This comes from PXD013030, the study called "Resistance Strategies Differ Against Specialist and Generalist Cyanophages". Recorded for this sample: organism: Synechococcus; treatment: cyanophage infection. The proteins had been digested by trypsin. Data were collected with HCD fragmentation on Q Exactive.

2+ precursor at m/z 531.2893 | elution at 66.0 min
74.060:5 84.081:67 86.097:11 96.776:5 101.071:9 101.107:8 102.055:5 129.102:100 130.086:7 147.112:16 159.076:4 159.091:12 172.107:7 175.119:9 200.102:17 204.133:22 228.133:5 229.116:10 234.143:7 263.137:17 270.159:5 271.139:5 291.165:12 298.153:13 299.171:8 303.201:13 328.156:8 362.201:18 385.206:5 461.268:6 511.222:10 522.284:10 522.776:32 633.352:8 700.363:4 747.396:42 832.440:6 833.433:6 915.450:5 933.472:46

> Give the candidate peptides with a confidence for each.
KWNTAVAGSK - secure

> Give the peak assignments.
129.102 y(1)-H2O+ | 84.081 imm K-NH3 | 933.472 y(9)+ | 747.396 y(8)+ | 522.776 precursor-NH3++ | 362.201 y(4)+ | 147.112 y(1)+ | 298.153 b(2)-NH3+ | 159.091 imm W | 291.165 y(3)+ | 522.284 precursor-H2O++ | 101.107 a(1)+ | 633.352 y(7)+ | 299.171 int AVAG | 130.086 y(1)-NH3+ | 234.143 y(2)+ | 461.268 y(5)+ | 228.133 int VAG | 74.060 imm T

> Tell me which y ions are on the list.
y1, y2, y3, y4, y5, y7, y8 and y9.

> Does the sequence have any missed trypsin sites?
Yes, 1: after K1.

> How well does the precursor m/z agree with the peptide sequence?
Error in ppm: -2.3 (calculated m/z 531.2905).